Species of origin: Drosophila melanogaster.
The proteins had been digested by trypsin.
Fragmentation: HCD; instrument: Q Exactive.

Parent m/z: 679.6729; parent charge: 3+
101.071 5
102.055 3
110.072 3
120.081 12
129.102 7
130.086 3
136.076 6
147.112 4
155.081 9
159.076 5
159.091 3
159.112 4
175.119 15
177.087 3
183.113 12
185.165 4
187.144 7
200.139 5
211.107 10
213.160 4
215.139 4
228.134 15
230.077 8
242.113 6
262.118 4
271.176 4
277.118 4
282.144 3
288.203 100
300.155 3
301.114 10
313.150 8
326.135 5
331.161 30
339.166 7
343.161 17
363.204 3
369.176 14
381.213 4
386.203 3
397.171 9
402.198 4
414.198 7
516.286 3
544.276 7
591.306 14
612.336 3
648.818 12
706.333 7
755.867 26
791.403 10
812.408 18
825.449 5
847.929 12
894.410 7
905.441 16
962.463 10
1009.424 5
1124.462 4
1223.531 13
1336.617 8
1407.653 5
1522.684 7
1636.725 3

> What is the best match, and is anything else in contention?
1) LNDAIVDDSFRPYQDIR 99%

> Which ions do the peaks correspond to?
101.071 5 imm(Q)
102.055 3 unassigned
110.072 3 unassigned
120.081 12 imm(F)
129.102 7 unassigned
130.086 3 unassigned
136.076 6 imm(Y)
147.112 4 unassigned
155.081 9 unassigned
159.076 5 unassigned
159.091 3 unassigned
159.112 4 unassigned
175.119 15 y(1)
177.087 3 unassigned
183.113 12 unassigned
185.165 4 int(IV-CO)
187.144 7 unassigned
200.139 5 a(2)
211.107 10 b(2)-NH3
213.160 4 int(IV)
215.139 4 unassigned
228.134 15 b(2)
230.077 8 int(ND)
242.113 6 unassigned
262.118 4 unassigned
271.176 4 y(2)-NH3
277.118 4 unassigned
282.144 3 unassigned
288.203 100 y(2)
300.155 3 int(DAI)
301.114 10 int(NDA)
313.150 8 unassigned
326.135 5 b(3)-NH3
331.161 30 unassigned
339.166 7 y(5)-NH3++
343.161 17 b(3)
363.204 3 unassigned
369.176 14 unassigned
381.213 4 unassigned
386.203 3 y(3)-NH3
397.171 9 b(4)-NH3
402.198 4 unassigned
414.198 7 b(4)
516.286 3 unassigned
544.276 7 unassigned
591.306 14 y(9)++
612.336 3 unassigned
648.818 12 y(10)++
706.333 7 y(11)++
755.867 26 y(12)++
791.403 10 y(6)
812.408 18 y(13)++
825.449 5 unassigned
847.929 12 y(14)++
894.410 7 unassigned
905.441 16 y(15)++
962.463 10 y(16)++
1009.424 5 unassigned
1124.462 4 unassigned
1223.531 13 unassigned
1336.617 8 unassigned
1407.653 5 unassigned
1522.684 7 unassigned
1636.725 3 unassigned

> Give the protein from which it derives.
Peptidyl-prolyl cis-trans isomerase (Ppil4, Q9XYZ6), residues 139 to 155.

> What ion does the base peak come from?
The peak at m/z 288.203 belongs to y(2), i.e. the last 2 residues (IR), charge 1+.